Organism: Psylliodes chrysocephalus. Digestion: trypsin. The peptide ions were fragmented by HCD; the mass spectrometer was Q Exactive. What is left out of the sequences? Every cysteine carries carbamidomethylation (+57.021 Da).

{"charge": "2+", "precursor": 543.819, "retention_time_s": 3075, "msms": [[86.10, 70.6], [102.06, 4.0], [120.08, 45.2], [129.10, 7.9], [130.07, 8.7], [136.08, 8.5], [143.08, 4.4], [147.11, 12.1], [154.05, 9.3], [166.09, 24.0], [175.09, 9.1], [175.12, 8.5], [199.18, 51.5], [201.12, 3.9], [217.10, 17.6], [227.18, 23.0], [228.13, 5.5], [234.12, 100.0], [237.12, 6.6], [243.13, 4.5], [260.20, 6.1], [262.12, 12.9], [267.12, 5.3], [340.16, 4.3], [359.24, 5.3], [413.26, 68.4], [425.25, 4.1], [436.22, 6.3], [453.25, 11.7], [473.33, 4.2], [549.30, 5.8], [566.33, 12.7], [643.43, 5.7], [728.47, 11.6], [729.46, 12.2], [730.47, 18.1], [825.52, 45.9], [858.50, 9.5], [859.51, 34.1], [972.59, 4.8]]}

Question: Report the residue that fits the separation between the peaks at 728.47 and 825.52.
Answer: They sit 97.05 apart, and that matches proline (P) (residue mass 97.05).

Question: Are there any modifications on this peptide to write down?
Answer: No, none.

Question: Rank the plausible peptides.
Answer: NFPGANLILK
Confidence: 0.99
Close rivals: none in contention

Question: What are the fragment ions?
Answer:
86.10	L/I immonium
120.08	F immonium
129.10	y1-H2O
147.11	y1
199.18	internal LI-CO
227.18	internal LI
228.13	internal NL
234.12	a2
260.20	y2
262.12	b2
340.16	internal PGAN
413.26	y8++
453.25	internal PGANL
566.33	internal PGANLI
728.47	y7
825.52	y8
972.59	y9

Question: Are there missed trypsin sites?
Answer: None.

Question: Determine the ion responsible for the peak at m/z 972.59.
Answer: m/z 972.59 is labelled y9, which refers to the last 9 residues (FPGANLILK), charge 1+.

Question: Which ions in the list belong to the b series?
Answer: b2.